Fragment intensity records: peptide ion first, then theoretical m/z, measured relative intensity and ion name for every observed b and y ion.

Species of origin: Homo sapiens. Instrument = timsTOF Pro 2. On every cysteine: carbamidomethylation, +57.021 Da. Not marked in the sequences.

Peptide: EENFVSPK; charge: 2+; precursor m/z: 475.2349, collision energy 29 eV
mz: 244.166 | RelativeIntensity: 446 | label: y2
mz: 259.092 | RelativeIntensity: 118 | label: b2
mz: 331.198 | RelativeIntensity: 999 | label: y3
mz: 373.135 | RelativeIntensity: 54 | label: b3
mz: 430.266 | RelativeIntensity: 345 | label: y4
mz: 520.204 | RelativeIntensity: 92 | label: b4
mz: 577.334 | RelativeIntensity: 523 | label: y5
mz: 691.377 | RelativeIntensity: 465 | label: y6
mz: 803.357 | RelativeIntensity: 131 | label: b7
mz: 820.420 | RelativeIntensity: 54 | label: y7

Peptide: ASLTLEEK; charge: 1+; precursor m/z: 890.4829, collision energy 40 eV
mz: 276.155 | RelativeIntensity: 703 | label: y2
mz: 373.208 | RelativeIntensity: 112 | label: b4
mz: 405.198 | RelativeIntensity: 999 | label: y3
mz: 486.292 | RelativeIntensity: 316 | label: b5
mz: 518.282 | RelativeIntensity: 662 | label: y4
mz: 615.335 | RelativeIntensity: 255 | label: b6
mz: 619.330 | RelativeIntensity: 540 | label: y5
mz: 744.377 | RelativeIntensity: 102 | label: b7

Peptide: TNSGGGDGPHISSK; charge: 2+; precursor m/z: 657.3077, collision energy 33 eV
mz: 216.098 | RelativeIntensity: 531 | label: b2
mz: 234.145 | RelativeIntensity: 544 | label: y2
mz: 303.130 | RelativeIntensity: 544 | label: b3
mz: 321.177 | RelativeIntensity: 999 | label: y3
mz: 360.151 | RelativeIntensity: 329 | label: b4
mz: 434.261 | RelativeIntensity: 708 | label: y4
mz: 474.194 | RelativeIntensity: 139 | label: b6
mz: 571.320 | RelativeIntensity: 519 | label: y5
mz: 589.221 | RelativeIntensity: 126 | label: b7
mz: 668.373 | RelativeIntensity: 303 | label: y6
mz: 725.394 | RelativeIntensity: 303 | label: y7
mz: 840.421 | RelativeIntensity: 493 | label: y8
mz: 880.354 | RelativeIntensity: 569 | label: b10
mz: 897.442 | RelativeIntensity: 329 | label: y9
mz: 954.464 | RelativeIntensity: 341 | label: y10
mz: 993.438 | RelativeIntensity: 139 | label: b11
mz: 1011.485 | RelativeIntensity: 898 | label: y11
mz: 1098.517 | RelativeIntensity: 443 | label: y12

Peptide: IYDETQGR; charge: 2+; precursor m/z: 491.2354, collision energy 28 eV
mz: 277.155 | RelativeIntensity: 180 | label: b2
mz: 360.199 | RelativeIntensity: 310 | label: y3
mz: 392.182 | RelativeIntensity: 393 | label: b3
mz: 461.247 | RelativeIntensity: 240 | label: y4
mz: 521.224 | RelativeIntensity: 116 | label: b4
mz: 590.289 | RelativeIntensity: 495 | label: y5
mz: 705.316 | RelativeIntensity: 999 | label: y6
mz: 868.380 | RelativeIntensity: 809 | label: y7

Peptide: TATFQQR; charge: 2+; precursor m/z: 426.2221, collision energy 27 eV
mz: 274.140 | RelativeIntensity: 136 | label: b3
mz: 303.178 | RelativeIntensity: 252 | label: y2
mz: 431.236 | RelativeIntensity: 458 | label: y3
mz: 578.305 | RelativeIntensity: 649 | label: y4
mz: 677.325 | RelativeIntensity: 68 | label: b6
mz: 679.352 | RelativeIntensity: 999 | label: y5
mz: 750.389 | RelativeIntensity: 204 | label: y6

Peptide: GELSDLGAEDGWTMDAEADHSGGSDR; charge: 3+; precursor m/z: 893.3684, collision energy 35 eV
mz: 300.155 | RelativeIntensity: 634 | label: b3
mz: 377.178 | RelativeIntensity: 221 | label: y3
mz: 387.187 | RelativeIntensity: 403 | label: b4
mz: 451.192 | RelativeIntensity: 538 | label: y9++
mz: 491.221 | RelativeIntensity: 202 | label: y5
mz: 502.214 | RelativeIntensity: 519 | label: b5
mz: 551.231 | RelativeIntensity: 403 | label: y11++
mz: 578.253 | RelativeIntensity: 346 | label: y6
mz: 608.745 | RelativeIntensity: 480 | label: y12++
mz: 615.298 | RelativeIntensity: 999 | label: b6
mz: 672.320 | RelativeIntensity: 451 | label: b7
mz: 674.265 | RelativeIntensity: 807 | label: y13++
mz: 715.312 | RelativeIntensity: 211 | label: y7
mz: 724.789 | RelativeIntensity: 528 | label: y14++
mz: 743.357 | RelativeIntensity: 355 | label: b8
mz: 817.829 | RelativeIntensity: 221 | label: y15++
mz: 830.339 | RelativeIntensity: 336 | label: y8
mz: 846.339 | RelativeIntensity: 317 | label: y16++
mz: 872.400 | RelativeIntensity: 96 | label: b9
mz: 901.376 | RelativeIntensity: 106 | label: y9
mz: 903.853 | RelativeIntensity: 490 | label: y17++
mz: 968.374 | RelativeIntensity: 567 | label: y18++
mz: 987.427 | RelativeIntensity: 327 | label: b10
mz: 1003.893 | RelativeIntensity: 490 | label: y19++
mz: 1032.403 | RelativeIntensity: 989 | label: y20++
mz: 1044.448 | RelativeIntensity: 125 | label: b11
mz: 1050.926 | RelativeIntensity: 279 | label: b20++
mz: 1088.945 | RelativeIntensity: 375 | label: y21++
mz: 1146.459 | RelativeIntensity: 355 | label: y22++
mz: 1189.975 | RelativeIntensity: 125 | label: y23++
mz: 1246.517 | RelativeIntensity: 317 | label: y24++
mz: 1331.575 | RelativeIntensity: 461 | label: b13
mz: 1347.523 | RelativeIntensity: 509 | label: y13
mz: 1448.571 | RelativeIntensity: 230 | label: y14

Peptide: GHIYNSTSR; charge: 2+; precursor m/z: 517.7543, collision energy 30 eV
mz: 195.088 | RelativeIntensity: 385 | label: b2
mz: 262.151 | RelativeIntensity: 202 | label: y2
mz: 308.172 | RelativeIntensity: 346 | label: b3
mz: 450.231 | RelativeIntensity: 307 | label: y4
mz: 471.235 | RelativeIntensity: 189 | label: b4
mz: 564.274 | RelativeIntensity: 385 | label: y5
mz: 727.337 | RelativeIntensity: 868 | label: y6
mz: 840.421 | RelativeIntensity: 999 | label: y7